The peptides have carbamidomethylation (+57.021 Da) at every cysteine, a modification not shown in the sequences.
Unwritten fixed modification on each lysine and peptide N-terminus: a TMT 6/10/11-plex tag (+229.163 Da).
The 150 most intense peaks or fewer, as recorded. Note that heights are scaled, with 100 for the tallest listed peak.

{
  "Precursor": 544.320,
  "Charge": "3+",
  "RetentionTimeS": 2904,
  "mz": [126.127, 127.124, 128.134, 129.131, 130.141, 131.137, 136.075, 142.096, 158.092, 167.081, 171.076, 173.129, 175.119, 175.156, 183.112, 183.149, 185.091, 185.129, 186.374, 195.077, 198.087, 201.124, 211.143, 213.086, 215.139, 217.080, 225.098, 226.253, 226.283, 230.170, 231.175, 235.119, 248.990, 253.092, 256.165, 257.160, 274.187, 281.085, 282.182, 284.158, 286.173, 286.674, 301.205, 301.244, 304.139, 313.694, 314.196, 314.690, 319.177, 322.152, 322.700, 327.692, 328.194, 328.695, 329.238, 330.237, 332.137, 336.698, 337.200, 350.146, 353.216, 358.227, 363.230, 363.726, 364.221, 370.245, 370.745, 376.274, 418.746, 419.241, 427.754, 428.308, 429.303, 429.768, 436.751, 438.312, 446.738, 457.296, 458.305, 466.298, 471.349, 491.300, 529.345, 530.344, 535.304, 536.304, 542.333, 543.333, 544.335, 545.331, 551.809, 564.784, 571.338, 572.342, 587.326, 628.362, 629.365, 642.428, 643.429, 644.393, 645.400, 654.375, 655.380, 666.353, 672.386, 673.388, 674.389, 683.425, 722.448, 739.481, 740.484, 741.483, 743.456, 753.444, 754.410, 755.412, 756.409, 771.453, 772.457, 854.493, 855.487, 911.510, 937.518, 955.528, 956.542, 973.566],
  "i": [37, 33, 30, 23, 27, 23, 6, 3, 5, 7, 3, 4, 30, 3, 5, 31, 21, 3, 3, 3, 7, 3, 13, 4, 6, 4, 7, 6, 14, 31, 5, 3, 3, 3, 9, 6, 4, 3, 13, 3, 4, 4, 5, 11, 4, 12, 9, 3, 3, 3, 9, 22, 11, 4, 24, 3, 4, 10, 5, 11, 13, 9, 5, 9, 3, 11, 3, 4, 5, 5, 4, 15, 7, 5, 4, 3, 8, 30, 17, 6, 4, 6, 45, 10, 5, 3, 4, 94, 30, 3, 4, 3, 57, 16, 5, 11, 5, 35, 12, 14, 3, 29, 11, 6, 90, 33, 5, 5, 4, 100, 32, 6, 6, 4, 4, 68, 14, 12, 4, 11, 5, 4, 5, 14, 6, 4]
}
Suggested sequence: VVDPDHPLAALVR
P(correct): 0.99
Next best: n/a
Modifications: only the fixed ones
Elemental formula: C71[13C]4H124N19[15N]O20
Theoretical neutral mass: 1629.9405 Da
Intensity explained: 45%
Taxon: Homo sapiens
Residues whose order the peaks leave open: D3-D5, A10-L11
Fragment annotation: 739.481 is y7, 755.412 is b5, 529.345 is y5, 126.127 is reporter, 642.428 is y6, 127.124 is reporter, 740.484 is y7 isotope, 230.170 is tag ion, 128.134 is reporter, 175.119 is y1, 130.141 is reporter, 329.238 is b1, 131.137 is reporter, 129.131 is reporter, 458.305 is y4, 428.308 is b2, 756.409 is b5 isotope, 282.182 is internal PLA, 353.216 is internal PLAA, 643.429 is y6 isotope, 350.146 is internal PDH, 370.245 is y7++, 301.244 is a1, 530.344 is y5 isotope, 256.165 is internal LAA, 446.738 is b6++, 741.483 is y7 2nd isotope, 466.298 is internal PLAAL, 257.160 is y2-NH3, 587.326 is b9++, 231.175 is tag ion isotope, 158.092 is y1-NH3, 419.241 is internal HPLA, 722.448 is y7-NH3, 274.187 is y2, 551.809 is b8++, 370.745 is y7++ isotope

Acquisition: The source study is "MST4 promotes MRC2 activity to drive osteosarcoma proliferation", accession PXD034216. The biological source of the sample is Homo sapiens. Proteolysis: trypsin. The peptide ions were fragmented by HCD; the mass spectrometer was Orbitrap Fusion.